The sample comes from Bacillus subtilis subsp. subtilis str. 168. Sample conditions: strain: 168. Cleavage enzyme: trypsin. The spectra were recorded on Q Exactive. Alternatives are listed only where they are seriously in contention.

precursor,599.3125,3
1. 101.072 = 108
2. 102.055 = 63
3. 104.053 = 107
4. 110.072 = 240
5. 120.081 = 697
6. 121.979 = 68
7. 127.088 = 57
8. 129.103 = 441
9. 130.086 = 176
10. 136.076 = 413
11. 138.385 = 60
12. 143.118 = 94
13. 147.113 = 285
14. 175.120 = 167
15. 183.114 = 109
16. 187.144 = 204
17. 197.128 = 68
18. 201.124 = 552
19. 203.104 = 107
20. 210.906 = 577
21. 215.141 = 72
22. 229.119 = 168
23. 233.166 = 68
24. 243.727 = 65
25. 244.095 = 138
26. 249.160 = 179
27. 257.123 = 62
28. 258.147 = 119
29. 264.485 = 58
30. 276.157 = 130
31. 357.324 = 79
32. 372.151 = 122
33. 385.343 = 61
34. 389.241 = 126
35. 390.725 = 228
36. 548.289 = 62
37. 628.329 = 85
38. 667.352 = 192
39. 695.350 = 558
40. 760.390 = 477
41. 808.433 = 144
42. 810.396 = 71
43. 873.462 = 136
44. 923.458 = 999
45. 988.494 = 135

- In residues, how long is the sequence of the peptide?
  The peptide is 14 residues long.

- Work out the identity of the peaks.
  - 101.072: immonium Q
- 102.055: immonium E
- 120.081: immonium F
- 129.103: y1-18
- 130.086: y1-17
- 136.076: immonium Y
- 147.113: y1
- 201.124: internal ID-28
- 229.119: internal ID
- 249.160: a2
- 257.123: internal QQ
- 258.147: y2-18
- 276.157: y2
- 372.151: internal DQQ
- 389.241: y3
- 548.289: b4
- 628.329: y5-17
- 667.352: a5
- 695.350: b5
- 760.390: y6
- 808.433: b6
- 873.462: y7
- 923.458: b7
- 988.494: y8

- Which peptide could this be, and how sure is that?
  LYRDFIDIDQQIEK
Match probability: 0.99

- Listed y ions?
  y1, y2, y3, y6, y7 and y8.

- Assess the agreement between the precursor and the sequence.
  The m/z should be 599.3123 in theory, so the error is +0.3 ppm.